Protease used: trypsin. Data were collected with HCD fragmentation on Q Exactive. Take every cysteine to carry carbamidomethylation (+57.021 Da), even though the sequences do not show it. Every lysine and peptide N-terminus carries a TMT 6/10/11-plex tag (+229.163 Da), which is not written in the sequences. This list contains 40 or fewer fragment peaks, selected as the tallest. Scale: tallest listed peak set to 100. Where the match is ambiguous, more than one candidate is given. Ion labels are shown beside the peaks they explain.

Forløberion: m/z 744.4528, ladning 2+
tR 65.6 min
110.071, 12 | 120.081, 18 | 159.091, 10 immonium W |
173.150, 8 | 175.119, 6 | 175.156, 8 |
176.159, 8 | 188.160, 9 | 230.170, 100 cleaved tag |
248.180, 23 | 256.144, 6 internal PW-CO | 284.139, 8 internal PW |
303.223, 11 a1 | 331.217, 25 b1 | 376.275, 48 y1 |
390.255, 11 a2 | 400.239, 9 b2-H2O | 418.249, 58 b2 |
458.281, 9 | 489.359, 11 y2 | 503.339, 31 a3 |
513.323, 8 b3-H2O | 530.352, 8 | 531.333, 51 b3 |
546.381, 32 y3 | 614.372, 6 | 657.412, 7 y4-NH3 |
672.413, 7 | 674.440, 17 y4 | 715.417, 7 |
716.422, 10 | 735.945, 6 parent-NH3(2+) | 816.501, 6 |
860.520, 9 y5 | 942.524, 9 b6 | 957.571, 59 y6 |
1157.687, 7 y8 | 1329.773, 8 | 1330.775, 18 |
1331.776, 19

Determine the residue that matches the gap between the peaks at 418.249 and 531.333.
Measured gap 113.084 versus residue mass 113.084: a match to leucine or isoleucine (L/I).

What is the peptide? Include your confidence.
{"TSLPWQGLK": 0.99}

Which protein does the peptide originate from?
Casein kinase I isoform alpha (CSNK1A1, A0A669F9H0), residues 245 to 253.

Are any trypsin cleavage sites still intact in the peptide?
No.

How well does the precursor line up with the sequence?
Calculation gives m/z 744.4529, hence an error of -0.2 ppm.

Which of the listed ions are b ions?
b1, b2, b3 and b6.